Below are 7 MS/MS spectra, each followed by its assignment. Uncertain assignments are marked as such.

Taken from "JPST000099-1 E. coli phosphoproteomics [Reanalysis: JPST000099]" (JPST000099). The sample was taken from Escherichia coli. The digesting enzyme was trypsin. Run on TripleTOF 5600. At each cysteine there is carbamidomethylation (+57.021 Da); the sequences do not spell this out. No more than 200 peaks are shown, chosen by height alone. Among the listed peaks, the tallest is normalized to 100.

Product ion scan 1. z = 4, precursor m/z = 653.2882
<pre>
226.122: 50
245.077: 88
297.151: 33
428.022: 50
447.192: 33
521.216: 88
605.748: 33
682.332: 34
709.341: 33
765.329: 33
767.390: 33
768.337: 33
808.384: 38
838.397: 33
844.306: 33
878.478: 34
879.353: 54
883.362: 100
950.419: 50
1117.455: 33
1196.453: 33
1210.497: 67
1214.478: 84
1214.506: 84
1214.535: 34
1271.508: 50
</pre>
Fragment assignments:
245.077: b2
521.216: y5
605.748: y11++
879.353: y8
1210.497: y11
Best hit: DEAPQAPW(kyn)EGTTIPAYDGWSDDGK - very weak, 30%

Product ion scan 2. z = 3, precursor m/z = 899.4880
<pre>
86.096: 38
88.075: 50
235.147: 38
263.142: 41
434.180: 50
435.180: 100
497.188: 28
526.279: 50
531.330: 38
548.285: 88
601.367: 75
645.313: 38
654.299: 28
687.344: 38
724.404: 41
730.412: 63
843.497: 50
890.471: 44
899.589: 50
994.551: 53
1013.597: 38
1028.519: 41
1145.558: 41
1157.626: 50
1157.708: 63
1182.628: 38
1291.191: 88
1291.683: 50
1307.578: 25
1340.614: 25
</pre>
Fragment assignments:
86.096: imm. L/I
88.075: y1++
235.147: a2
263.142: b2
435.180: b4
526.279: b10++
601.367: y5
645.313: b6
730.412: y6
843.497: y7
994.551: b9
1013.597: y9
1291.191: y24++
1291.683: y24++ M+1
Best hit: (me2)-SFGDIPLVHGMPFISGIGIEALQNK(me2) - weak, 40%

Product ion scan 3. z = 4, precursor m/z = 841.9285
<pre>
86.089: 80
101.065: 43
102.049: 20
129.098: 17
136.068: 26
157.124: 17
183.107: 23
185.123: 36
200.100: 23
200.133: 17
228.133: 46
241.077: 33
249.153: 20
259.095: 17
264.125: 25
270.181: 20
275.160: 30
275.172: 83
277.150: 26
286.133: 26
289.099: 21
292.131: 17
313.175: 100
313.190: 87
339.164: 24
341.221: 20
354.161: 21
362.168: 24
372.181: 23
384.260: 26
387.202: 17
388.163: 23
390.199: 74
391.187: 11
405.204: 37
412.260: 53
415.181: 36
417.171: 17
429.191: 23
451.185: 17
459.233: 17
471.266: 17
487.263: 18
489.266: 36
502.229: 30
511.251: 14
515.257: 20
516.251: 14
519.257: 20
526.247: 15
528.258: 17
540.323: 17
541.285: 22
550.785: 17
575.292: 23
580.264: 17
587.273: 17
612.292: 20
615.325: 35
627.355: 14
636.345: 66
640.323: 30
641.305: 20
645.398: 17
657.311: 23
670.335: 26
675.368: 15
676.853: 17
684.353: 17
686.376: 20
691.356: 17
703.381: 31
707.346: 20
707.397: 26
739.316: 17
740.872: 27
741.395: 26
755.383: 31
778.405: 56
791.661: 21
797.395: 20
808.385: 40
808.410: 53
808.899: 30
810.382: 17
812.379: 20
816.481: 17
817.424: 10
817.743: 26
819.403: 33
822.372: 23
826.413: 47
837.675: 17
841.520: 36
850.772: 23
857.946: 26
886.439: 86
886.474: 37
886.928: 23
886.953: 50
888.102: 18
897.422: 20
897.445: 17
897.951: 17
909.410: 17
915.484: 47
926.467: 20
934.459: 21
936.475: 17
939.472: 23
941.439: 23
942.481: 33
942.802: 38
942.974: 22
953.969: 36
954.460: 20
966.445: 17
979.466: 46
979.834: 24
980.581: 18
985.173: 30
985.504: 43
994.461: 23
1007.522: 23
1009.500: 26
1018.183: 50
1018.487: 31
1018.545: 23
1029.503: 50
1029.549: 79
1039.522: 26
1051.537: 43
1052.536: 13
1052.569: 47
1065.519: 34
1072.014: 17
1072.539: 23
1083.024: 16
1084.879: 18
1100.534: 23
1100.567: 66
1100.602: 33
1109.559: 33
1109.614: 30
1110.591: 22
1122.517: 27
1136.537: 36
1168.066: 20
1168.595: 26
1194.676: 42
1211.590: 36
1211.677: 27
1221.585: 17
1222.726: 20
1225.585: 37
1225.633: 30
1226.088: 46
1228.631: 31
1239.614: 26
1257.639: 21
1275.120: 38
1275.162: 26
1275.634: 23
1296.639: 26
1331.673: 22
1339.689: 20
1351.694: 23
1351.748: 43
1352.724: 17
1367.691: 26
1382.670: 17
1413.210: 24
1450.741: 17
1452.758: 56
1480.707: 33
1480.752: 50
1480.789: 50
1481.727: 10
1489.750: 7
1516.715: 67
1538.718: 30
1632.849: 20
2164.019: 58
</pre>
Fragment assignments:
275.172: y3
313.190: b3
372.181: y4-H2O
390.199: y4
412.260: b4
471.266: y5-H2O
489.266: y5
515.257: y11++
519.257: QVQY internal
540.323: b5
550.785: y12++
636.345: y6
670.335: y14-NH3++
703.381: b6
778.405: y8
808.385: y16++
816.481: b7
837.675: p-NH3++++
886.439: y18++
888.102: y26+++
915.484: y9
934.459: y19-NH3++
942.481: y27+++
1007.522: y20++
1018.183: y29+++
1029.503: y11
1052.569: b9
1072.014: y21++
1100.567: y12
1109.559: b10
1211.590: y13-NH3
1225.585: y24++
1226.088: y24++ M+1
1228.631: y13
1275.120: y25++
1331.673: y26++
1351.694: b12
1413.210: y27++
1452.758: a13
1480.707: b13
1516.715: y15
1632.849: b15-H2O
Best hit: IAQVQYLVDGLEEIGVVCQQAGGHAAFVDAGK + a sodium ion in place of a proton (+21.982 Da) (site open) - strong, 90%

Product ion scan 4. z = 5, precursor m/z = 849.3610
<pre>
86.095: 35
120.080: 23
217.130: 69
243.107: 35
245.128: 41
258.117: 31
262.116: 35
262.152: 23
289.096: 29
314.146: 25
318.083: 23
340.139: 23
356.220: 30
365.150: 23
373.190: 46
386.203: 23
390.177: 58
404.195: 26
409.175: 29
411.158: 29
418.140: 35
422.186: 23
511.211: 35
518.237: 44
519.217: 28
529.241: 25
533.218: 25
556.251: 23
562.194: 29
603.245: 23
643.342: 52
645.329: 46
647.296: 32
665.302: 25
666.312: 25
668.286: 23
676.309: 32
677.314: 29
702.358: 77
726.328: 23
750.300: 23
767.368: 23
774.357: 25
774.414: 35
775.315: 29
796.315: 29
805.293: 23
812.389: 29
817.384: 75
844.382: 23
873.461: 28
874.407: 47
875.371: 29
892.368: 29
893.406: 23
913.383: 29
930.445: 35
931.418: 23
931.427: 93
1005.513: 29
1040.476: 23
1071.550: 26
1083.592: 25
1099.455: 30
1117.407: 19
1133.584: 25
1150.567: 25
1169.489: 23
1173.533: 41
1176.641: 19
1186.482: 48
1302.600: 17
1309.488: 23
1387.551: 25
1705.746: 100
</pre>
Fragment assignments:
120.080: imm. F
262.116: b2
314.146: GQQ internal
373.190: PFQ internal
386.203: y3-NH3
390.177: b3
404.195: FQQ internal
418.140: CQE internal
518.237: b4
533.218: PFCQ internal
645.329: y6
647.296: b5-H2O
665.302: b5
702.358: y7
812.389: b6
817.384: y8
874.407: y9
931.427: y10
1099.455: b9
1173.533: y13
1186.482: b10
1705.746: y17
Best hit: NFQQFFGDDSPFCQEGSPFQSSPFCQGGQGGN(deam)GGGQQQK - strong, 90%

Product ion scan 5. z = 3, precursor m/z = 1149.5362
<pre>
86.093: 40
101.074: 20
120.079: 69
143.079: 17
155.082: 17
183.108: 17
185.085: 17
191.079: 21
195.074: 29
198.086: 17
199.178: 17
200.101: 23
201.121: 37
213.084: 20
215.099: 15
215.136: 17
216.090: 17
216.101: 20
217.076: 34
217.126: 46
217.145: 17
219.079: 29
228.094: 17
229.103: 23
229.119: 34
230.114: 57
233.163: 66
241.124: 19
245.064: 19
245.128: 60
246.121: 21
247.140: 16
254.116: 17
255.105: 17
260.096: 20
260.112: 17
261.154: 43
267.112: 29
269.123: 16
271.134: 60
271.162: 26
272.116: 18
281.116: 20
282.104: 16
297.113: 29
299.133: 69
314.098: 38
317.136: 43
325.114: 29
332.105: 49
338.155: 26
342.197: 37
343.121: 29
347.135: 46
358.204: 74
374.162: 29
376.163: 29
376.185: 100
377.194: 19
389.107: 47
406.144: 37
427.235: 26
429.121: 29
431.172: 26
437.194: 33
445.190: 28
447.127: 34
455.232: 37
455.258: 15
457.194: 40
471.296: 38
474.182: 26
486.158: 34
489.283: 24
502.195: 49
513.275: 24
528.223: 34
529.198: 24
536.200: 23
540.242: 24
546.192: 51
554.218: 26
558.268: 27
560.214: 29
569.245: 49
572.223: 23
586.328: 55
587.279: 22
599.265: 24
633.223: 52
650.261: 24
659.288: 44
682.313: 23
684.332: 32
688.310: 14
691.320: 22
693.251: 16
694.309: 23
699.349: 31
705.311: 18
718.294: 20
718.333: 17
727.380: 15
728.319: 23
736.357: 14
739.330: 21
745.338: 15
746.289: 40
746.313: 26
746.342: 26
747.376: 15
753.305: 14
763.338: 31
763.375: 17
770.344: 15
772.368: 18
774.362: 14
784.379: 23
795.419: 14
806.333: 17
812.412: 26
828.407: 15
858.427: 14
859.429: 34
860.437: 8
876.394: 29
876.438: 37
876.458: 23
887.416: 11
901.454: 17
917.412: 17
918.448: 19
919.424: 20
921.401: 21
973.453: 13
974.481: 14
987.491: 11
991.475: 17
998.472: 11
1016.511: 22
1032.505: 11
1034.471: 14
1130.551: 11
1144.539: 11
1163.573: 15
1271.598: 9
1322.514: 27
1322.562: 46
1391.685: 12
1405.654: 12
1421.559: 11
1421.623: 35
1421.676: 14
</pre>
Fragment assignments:
120.079: imm. F
389.107: b4-NH3
406.144: b4
486.158: b5-NH3
633.223: b6-NH3
650.261: b6
699.349: b7-CH4SO
718.333: y7-H2O
745.338: b7-H2O
746.313: b7-NH3
763.338: b7
858.427: b8-H2O
876.438: b8
973.453: b9-H2O
991.475: b9
1322.562: b12
1421.623: b13
Best hit: SGM(ox)NPFLLDSEDVFIDLLTDSGTGAVTQSMQAA - weak, 60%

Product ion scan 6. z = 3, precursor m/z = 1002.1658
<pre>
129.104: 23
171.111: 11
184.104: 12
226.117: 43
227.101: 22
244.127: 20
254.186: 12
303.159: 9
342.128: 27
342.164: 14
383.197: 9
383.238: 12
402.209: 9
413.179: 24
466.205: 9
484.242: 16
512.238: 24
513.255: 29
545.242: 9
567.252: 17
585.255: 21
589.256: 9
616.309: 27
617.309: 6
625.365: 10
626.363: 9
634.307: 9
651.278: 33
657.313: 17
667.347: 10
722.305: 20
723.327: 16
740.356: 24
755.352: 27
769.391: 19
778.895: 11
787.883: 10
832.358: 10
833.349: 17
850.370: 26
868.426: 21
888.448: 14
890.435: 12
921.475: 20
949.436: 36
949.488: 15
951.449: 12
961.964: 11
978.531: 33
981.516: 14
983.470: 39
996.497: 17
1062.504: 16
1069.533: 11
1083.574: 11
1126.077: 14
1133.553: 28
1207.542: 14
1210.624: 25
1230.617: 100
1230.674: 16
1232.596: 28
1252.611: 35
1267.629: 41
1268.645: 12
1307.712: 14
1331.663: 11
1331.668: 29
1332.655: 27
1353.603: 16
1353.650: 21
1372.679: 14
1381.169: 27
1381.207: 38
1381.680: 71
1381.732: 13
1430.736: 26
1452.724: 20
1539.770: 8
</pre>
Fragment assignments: none made
Best hit: no reliable match

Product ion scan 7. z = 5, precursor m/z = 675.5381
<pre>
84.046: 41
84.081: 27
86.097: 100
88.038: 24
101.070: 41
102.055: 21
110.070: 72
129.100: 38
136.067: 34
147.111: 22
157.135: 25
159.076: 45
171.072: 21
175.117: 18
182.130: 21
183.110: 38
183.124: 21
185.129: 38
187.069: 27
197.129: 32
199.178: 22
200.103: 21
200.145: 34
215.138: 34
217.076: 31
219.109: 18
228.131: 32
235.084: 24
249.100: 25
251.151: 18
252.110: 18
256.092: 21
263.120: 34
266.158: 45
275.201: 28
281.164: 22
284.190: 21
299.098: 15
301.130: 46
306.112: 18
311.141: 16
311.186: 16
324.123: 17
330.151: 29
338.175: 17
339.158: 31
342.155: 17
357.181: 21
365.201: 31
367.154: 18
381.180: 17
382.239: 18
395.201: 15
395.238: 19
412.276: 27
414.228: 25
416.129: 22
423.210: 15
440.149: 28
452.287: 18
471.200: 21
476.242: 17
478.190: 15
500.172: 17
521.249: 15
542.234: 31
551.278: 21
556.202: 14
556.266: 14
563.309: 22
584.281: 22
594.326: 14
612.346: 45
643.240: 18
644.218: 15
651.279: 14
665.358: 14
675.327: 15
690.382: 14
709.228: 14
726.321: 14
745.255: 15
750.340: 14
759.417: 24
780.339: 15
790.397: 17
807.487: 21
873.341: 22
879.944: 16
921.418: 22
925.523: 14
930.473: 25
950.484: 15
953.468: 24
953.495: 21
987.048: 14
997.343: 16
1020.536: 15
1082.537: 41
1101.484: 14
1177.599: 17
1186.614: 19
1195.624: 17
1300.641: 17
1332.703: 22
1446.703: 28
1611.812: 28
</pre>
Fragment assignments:
84.046: imm. E-H2O
84.081: imm. K-NH3
86.097: imm. L/I
88.038: a1
101.070: imm. Q
102.055: imm. E
110.070: imm. H
147.111: y1
159.076: a2
187.069: b2
342.155: GHF internal
395.201: EHK internal
395.238: y3-NH3
471.200: Q(deam)GHF internal
500.172: b5-NH3
556.202: b6-H2O
594.326: y5-H2O
612.346: y5
643.240: b7-H2O
644.218: b7-NH3
745.255: b8-NH3
759.417: y6
879.944: y15++
930.473: y16++
953.495: y8
1082.537: y9
1177.599: y10-H2O
1195.624: y10
1332.703: y11
1446.703: y12
Best hit: DANDTGSTEVQVALLTAQINHLQ(deam)GHFAEHKK - strong, 90%